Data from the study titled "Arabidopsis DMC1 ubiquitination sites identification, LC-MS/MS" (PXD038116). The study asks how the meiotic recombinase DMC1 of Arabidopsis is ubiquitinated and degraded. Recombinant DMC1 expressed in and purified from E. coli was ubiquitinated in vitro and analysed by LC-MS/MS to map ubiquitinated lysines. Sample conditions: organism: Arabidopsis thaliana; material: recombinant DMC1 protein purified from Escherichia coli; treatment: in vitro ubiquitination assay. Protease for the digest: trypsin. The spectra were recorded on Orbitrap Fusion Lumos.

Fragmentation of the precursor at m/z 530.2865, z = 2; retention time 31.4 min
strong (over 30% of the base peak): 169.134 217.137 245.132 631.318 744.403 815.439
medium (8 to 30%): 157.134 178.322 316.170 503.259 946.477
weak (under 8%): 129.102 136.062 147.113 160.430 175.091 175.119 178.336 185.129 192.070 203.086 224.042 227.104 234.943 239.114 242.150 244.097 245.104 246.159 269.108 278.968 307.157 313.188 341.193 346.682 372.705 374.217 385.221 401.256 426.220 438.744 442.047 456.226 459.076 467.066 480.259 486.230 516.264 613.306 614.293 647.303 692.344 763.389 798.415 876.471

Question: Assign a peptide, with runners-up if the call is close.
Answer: LMAIQEQAR
Confidence: 99%

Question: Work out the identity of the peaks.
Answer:
y7	815.439
a2	217.137
y5	631.318
y6	744.403
b2	245.132
b3	316.170
y8	946.477
y4	503.259
int AI-CO	157.134
y5-NH3	614.293
y3	374.217
int AI	185.129
int MA	203.086
y1	175.119
y7-NH3	798.415
y5-H2O	613.306
y2	246.159
y4-NH3	486.230
int IQ	242.150
y5-H2O^2+	307.157
y6^2+	372.705
int AIQ	313.188
int MA-CO	175.091

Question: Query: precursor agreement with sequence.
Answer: The calculated m/z is 530.2844, so the error is +3.9 ppm.

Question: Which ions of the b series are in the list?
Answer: b2 and b3.

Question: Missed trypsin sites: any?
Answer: It has none.

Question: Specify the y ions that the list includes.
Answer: y1, y2, y3, y4, y5, y6, y7 and y8.